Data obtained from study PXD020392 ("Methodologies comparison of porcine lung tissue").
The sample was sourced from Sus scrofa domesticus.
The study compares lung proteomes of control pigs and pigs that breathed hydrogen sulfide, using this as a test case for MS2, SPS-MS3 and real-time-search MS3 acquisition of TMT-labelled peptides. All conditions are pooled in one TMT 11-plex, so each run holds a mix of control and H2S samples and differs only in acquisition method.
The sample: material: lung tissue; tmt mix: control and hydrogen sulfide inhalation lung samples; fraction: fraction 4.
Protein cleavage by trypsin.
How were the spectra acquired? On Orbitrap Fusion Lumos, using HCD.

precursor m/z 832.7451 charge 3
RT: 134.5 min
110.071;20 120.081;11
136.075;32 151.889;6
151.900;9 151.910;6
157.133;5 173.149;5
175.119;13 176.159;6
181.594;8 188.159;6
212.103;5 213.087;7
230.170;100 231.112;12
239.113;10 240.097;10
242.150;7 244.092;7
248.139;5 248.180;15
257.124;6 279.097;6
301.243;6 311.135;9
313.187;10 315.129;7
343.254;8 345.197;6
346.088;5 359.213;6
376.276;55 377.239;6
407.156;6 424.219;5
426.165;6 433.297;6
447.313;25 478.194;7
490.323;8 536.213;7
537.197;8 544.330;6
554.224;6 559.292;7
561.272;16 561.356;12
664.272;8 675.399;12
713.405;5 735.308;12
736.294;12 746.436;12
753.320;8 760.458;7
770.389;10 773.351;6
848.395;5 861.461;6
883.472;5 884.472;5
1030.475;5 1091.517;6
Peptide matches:
1) QFYDQALQQAIVDDDANNAK[TMT6plex], 90%
PTMs: a TMT 6/10/11-plex tag on K20
Chemical formula: C105[13C]4H167N28[15N]O38
Calculated monoisotopic mass: 2495.2131 Da
Intensity explained: 57%
Bonds covered: 9 of 19
From protein: Tetraspanin (CD81, A0A0B8RTU9)
Position in protein: 125-144
Precursor neutral mass: 2495.213 Da
Order not fixed by the main ion series: Q1-D4, Q5-A6, L7-V12
Fragment annotation: 120.081 imm(F); 136.075 imm(Y); 230.170 cleaved tag; 248.139 a2; 313.187 QAL internal; 315.129 DQA internal; 346.088 DDD internal; 376.276 y1; 407.156 YDQ internal; 426.165 FYD internal; 447.313 y2; 478.194 YDQA internal; 536.213 b4-H2O; 537.197 b4-NH3; 544.330 y3-NH3; 554.224 b4; 561.356 y3; 664.272 b5-H2O; 675.399 y4; 735.308 b6-H2O; 736.294 b6-NH3; 746.436 y5; 753.320 b6; 848.395 b7-H2O; 861.461 y6; 1091.517 y8